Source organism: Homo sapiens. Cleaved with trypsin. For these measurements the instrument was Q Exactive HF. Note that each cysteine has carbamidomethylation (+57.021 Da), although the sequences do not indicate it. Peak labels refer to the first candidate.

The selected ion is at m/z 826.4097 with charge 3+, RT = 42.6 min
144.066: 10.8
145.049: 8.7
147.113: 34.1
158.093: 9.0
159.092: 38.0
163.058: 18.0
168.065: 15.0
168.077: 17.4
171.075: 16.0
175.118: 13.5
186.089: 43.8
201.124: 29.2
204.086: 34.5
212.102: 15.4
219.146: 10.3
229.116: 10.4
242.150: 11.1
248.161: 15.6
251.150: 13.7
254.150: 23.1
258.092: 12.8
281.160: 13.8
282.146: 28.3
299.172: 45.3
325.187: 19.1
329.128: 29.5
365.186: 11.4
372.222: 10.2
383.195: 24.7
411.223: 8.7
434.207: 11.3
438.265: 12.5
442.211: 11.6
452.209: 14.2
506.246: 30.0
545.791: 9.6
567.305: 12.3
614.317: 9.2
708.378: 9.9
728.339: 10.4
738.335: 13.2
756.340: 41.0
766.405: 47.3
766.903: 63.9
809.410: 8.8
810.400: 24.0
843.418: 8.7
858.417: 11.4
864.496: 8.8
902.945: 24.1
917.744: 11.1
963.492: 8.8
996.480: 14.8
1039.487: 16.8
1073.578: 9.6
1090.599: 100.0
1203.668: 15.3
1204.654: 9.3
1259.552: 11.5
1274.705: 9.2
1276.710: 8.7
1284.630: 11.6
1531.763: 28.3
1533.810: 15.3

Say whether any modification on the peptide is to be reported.
Modifications to report: none.

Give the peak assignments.
| m/z | ion |
|---|---|
| 147.113 | y1 |
| 248.161 | y2 |
| 411.223 | y3 |
| 864.496 | y7 |
| 1090.599 | y9 |
| 545.791 | y9(2+) |
| 1203.668 | y10 |
| 1274.705 | y11 |
| 1531.763 | y13 |
| 766.405 | y13(2+) |
| 902.945 | y16(2+) |
| 1039.487 | y18(2+) |
| 186.089 | b2 |
| 299.172 | b3 |
| 1073.578 | y9-NH3 |
| 168.077 | b2-H2O |
| 281.160 | b3-H2O |
| 282.146 | b3-NH3 |
| 383.195 | b4-NH3 |
| 158.093 | a2 |
| 201.124 | int. SL |
| 258.092 | int. PC |
| 329.128 | int. PCA |
| 442.211 | int. PCAL |
| 159.092 | imm(W) |
| 766.903 | y13(2+)+i |

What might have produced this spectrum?
QGITSWGSEPCALPERPSLYTK (secure)

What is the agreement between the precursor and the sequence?
Calc. m/z 826.4092, error +0.6 ppm.

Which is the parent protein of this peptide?
Prostate-specific antigen (KLK3, P07288), residues 224 to 245.

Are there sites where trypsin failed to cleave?
No missed sites.